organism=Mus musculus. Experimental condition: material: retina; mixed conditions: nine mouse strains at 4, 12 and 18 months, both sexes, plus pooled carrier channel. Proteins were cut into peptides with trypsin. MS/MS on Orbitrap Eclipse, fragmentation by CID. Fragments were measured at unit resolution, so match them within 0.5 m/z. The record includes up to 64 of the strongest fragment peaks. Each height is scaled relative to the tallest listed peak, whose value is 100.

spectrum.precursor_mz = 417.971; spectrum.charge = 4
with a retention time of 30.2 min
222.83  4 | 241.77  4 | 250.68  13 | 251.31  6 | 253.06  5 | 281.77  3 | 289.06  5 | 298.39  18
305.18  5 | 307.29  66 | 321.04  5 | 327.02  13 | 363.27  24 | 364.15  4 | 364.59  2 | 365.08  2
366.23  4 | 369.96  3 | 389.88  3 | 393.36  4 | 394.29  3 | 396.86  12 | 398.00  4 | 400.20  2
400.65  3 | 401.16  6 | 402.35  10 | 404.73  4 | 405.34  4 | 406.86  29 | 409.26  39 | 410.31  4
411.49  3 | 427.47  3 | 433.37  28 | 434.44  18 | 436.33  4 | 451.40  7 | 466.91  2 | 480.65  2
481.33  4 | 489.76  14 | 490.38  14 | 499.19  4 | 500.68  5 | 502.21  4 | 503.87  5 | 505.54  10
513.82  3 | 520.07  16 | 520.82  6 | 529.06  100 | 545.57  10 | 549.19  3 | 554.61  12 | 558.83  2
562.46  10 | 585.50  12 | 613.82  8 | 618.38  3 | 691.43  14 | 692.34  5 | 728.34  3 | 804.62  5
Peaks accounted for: {"363.27": "y(3)", "250.68": "y(4)(2+)", "307.29": "y(5)(2+)", "433.37": "y(7)(2+)", "489.76": "y(8)(2+)", "327.02": "y(8)(3+)", "554.61": "y(9)(2+)", "618.38": "y(10)(2+)", "562.46": "b(2)", "691.43": "b(3)", "804.62": "b(4)", "529.06": "b(6)(2+)", "585.50": "b(7)(2+)", "298.39": "y(5)-H2O(2+)", "545.57": "y(9)-H2O(2+)", "520.07": "b(6)-H2O(2+)", "364.15": "y(3) iso1", "692.34": "b(3) iso1"}
Ranking: {"[+304.2071]-EQELHDIHSTR": 0.99}
Mods: a TMTpro tag on the N-terminus
Chemical formula: C64[13C]7H114N20[15N]2O24
Calculated mass: 1667.8552 Da
Bond coverage: 7 of 10
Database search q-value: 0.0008
Species: Mus musculus
Cleavage: one end was not made by the enzyme
Order taken from the database: H5-D6, S9-R11